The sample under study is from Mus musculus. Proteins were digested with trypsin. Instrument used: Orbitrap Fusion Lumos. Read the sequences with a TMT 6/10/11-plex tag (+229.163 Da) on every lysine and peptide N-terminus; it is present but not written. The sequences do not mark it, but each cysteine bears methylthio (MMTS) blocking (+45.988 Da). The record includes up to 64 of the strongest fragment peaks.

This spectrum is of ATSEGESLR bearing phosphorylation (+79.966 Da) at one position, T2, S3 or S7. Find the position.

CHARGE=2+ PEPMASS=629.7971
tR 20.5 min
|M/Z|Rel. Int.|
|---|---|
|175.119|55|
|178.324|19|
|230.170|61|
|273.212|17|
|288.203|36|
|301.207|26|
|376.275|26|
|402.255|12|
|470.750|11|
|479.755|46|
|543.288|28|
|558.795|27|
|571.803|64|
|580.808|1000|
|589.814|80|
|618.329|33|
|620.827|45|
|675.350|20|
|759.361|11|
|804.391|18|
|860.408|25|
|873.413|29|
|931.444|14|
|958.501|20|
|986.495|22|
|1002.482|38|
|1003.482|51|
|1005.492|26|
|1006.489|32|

Ion evidence (b4 at 618.329, b5 at 675.350 and b6 at 804.391) fits S7, not S3. The observation of b4 at 618.329, b5 at 675.350 and b6 at 804.391 is consistent with S7 and inconsistent with T2. site: S7 | peptide: ATSEGES[Phospho]LR.

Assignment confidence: 99%
Labelled peaks: 175.119 = y1, 230.170 = tag ion, 273.212 = a1, 288.203 = y2, 301.207 = b1, 402.255 = b2, 543.288 = y5-H3PO4, 580.808 = precursor-H3PO4++, 618.329 = b4, 675.350 = b5, 759.361 = y7-H3PO4, 804.391 = b6, 860.408 = y8-H3PO4, 873.413 = b7-H3PO4, 986.495 = b8-H3PO4